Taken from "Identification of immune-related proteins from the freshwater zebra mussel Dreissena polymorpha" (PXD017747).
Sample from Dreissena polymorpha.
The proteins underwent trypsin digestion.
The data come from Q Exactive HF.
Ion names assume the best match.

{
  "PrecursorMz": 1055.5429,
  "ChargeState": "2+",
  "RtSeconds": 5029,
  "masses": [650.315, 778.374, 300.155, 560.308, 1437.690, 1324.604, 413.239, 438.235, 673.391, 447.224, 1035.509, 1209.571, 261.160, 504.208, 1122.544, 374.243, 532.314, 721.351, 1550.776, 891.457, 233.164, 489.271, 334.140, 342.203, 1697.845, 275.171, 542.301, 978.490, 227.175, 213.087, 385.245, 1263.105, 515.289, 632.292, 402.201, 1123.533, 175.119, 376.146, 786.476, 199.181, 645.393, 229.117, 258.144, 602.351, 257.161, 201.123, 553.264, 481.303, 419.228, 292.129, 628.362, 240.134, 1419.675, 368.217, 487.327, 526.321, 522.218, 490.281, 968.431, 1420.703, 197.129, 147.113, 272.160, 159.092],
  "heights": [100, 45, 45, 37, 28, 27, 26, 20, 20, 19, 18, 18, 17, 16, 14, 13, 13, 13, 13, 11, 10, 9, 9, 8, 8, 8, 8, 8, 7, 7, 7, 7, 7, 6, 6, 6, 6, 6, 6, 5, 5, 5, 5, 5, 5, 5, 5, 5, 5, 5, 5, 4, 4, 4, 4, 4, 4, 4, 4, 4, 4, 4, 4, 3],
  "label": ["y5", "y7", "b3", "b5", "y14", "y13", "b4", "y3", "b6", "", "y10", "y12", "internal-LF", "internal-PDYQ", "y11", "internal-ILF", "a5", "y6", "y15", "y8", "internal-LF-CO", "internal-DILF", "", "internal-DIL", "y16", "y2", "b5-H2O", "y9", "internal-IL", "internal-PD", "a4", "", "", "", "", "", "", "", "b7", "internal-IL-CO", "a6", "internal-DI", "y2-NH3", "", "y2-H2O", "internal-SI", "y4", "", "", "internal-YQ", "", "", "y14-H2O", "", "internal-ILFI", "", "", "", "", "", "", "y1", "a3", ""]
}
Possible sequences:
#1 ADILFILDSSGSIGAPDYQK (99%)
PTMs: none; Formula: C95H148N22O32; Calculated monoisotopic mass: 2109.0630 Da; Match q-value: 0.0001; Protein: Uncharacterized protein (DPMN_176532, A0A9D4E9N2); Location: 703-722; Protein's organism: Dreissena polymorpha; Precursor neutral mass: 2109.071 Da; Residues the ladder does not order: A1-I3